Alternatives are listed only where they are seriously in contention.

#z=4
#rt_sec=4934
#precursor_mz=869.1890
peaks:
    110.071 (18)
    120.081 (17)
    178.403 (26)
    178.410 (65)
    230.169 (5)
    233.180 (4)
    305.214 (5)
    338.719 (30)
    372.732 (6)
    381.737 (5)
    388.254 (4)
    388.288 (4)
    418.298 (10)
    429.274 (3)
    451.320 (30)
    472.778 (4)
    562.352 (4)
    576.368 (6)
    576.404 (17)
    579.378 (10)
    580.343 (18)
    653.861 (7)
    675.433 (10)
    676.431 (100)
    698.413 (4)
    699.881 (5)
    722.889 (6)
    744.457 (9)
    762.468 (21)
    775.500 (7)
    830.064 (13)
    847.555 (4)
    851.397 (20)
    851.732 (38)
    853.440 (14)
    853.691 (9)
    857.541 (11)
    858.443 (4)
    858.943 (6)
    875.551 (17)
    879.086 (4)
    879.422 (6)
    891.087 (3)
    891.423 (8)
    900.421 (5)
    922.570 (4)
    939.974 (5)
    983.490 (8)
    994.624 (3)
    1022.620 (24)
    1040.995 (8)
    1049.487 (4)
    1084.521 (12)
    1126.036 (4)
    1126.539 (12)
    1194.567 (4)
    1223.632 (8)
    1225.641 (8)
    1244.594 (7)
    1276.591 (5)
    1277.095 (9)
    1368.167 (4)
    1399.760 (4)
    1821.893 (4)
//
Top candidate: (tmtpro)-IGTVSIFHM(ox)SDSYSETPLEDFVPQK(tmtpro), carrying a sodium ion in place of a proton (+21.982 Da) at an undetermined site
How sure: 90%
Observed mass: 3472.727 Da
Matched peaks:
676.431,y3
451.320,y1
338.719,y3²⁺
1022.620,b7
762.468,b5
110.071,imm(H)
580.343,b8²⁺
120.081,imm(F)
875.551,b6
1084.521,y16²⁺
857.541,b6-H2O
579.378,y2
675.433,b4
418.298,b1
744.457,b5-H2O
1277.095,b20²⁺ M+1
983.490,y14²⁺
1040.995,y15²⁺
775.500,y4
653.861,b9²⁺
576.368,b3
858.943,y12²⁺ M+1
305.214,tag ion
1276.591,b20²⁺
699.881,y9²⁺
939.974,y13²⁺
858.443,y12²⁺
847.555,a6
922.570,y5
388.254,y4²⁺
562.352,y2-NH3
994.624,a7

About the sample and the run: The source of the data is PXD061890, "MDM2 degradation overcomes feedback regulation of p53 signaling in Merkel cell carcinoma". Species sampled: Homo sapiens. The protease used was trypsin. For these measurements the instrument was Orbitrap Fusion Lumos and fragmentation was done by HCD.